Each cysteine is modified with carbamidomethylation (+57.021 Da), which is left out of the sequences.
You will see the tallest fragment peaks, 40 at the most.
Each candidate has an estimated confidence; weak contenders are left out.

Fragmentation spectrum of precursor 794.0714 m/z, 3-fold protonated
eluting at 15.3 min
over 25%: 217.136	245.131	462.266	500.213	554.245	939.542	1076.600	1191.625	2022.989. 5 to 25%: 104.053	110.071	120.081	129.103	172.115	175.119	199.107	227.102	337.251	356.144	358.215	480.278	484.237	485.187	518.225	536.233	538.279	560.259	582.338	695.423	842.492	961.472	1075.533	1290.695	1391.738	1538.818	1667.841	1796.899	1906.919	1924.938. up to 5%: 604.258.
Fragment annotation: 217.136 = a2 | 939.542 = y7 | 245.131 = b2 | 2022.989 = y16 | 1076.600 = y8 | 1191.625 = y9 | 227.102 = PE internal | 199.107 = PE-CO internal | 1796.899 = y14 | 485.187 = PEEE internal | 356.144 = PEE internal | 1391.738 = y11 | 110.071 = imm H | 175.119 = y1 | 104.053 = imm M | 582.338 = y4 | 1538.818 = y12 | 1667.841 = y13 | 120.081 = imm F | 1290.695 = y10 | 358.215 = b3 | 842.492 = y6 | 695.423 = y5
Plausible peptides: {"MLLPEEEFTVDHPFIFFIR": "99%"}
Molecular formula: C115H166N24O29S | Calculated mass: 2379.1973 Da | Mass error: -2.1 ppm | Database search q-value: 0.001 | Source protein: Leukocyte elastase inhibitor A (Serpinb1a, Q9D154) | Position in protein: 345-363 | Measured neutral mass: 2379.192 Da

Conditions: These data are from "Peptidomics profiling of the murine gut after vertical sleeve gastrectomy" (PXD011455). The biological material was derived from Mus musculus. Conditions of this sample: extract: 80% acetonitrile supernatant, HLB solid phase extraction, reduced and alkylated peptides. These are peptides measured without any protease digest. The instrument was Q Exactive.